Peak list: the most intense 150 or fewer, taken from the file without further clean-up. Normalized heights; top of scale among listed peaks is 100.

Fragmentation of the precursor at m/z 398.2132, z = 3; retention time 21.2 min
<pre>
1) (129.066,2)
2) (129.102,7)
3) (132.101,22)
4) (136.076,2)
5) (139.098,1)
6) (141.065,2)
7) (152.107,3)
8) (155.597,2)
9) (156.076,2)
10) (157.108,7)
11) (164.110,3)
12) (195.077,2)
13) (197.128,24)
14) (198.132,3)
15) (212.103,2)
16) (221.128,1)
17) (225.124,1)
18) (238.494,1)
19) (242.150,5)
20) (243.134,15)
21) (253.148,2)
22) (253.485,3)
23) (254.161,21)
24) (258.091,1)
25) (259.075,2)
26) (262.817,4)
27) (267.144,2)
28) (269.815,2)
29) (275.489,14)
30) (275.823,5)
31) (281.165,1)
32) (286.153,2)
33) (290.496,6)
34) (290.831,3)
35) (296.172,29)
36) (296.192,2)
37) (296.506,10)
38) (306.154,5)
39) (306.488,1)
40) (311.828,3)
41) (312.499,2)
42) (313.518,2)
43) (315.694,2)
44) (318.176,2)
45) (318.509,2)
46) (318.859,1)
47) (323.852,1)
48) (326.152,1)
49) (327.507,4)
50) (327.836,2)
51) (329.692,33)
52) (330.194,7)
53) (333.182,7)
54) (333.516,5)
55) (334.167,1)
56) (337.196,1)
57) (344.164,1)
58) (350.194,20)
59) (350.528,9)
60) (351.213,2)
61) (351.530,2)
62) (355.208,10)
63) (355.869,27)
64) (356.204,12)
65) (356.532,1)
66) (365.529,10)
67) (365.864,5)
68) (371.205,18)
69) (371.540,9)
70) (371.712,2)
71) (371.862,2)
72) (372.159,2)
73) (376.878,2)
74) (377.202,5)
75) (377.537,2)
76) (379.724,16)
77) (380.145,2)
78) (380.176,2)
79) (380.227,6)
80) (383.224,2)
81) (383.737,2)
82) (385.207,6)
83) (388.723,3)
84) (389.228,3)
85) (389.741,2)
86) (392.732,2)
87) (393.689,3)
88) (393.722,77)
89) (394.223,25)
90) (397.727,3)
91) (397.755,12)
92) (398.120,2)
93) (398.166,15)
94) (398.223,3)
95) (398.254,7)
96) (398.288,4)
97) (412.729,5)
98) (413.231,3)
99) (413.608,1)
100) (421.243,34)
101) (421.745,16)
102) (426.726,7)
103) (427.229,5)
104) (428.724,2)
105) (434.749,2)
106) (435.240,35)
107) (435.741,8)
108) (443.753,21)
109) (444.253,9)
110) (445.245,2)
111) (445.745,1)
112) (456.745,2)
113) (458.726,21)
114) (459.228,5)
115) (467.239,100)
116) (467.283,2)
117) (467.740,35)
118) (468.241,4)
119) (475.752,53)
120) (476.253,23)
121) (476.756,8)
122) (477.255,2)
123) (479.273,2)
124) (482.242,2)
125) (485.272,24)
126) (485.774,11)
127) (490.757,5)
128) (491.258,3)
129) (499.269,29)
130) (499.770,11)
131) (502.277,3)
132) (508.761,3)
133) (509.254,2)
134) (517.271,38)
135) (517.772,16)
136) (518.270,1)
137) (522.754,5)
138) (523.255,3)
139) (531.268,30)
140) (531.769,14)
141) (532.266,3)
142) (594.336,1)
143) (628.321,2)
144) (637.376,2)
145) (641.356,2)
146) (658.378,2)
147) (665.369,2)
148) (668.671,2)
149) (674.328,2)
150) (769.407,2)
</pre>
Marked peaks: 132.101 is y1; 254.161 is b2; 355.208 is b3; 502.277 is b4; 658.378 is b5; 329.692 is b5(2+); 393.722 is b6(2+); 467.239 is b7(2+); 531.268 is b8(2+); 242.150 is y2-18; 243.134 is y2-17; 674.328 is y5-17; 337.196 is b3-18; 641.356 is b5-17; 769.407 is b6-17; 385.207 is b6-17(2+); 458.726 is b7-17(2+); 522.754 is b8-17(2+); 376.878 is prec-64(3+); 330.194 is b5(2+) 13C; 394.223 is b6(2+) 13C; 459.228 is b7-17(2+) 13C; 467.740 is b7(2+) 13C; 468.241 is b7(2+) 13C2; 523.255 is b8-17(2+) 13C; 531.769 is b8(2+) 13C; 532.266 is b8(2+) 13C2
Matches:
1. RPTFRQM(ox)QL, near certain, 99%
Chemical formula: C51H85N17O14S | Explained intensity: 36% | Backbone bonds with an ion: 7 of 8 | Measured neutral mass: 1191.618 Da | Order not fixed by the main ion series: R1-P2

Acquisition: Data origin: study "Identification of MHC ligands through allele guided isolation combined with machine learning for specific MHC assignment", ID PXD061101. Organism: Homo sapiens. Experimental condition: strain: LP-1; material: cell line MHC class I immunopeptides; extract: 20% acetonitrile C18 elution. Was there a digestion step? No, the peptides were measured without protease treatment. Note that the data were acquired on Q Exactive with HCD fragmentation.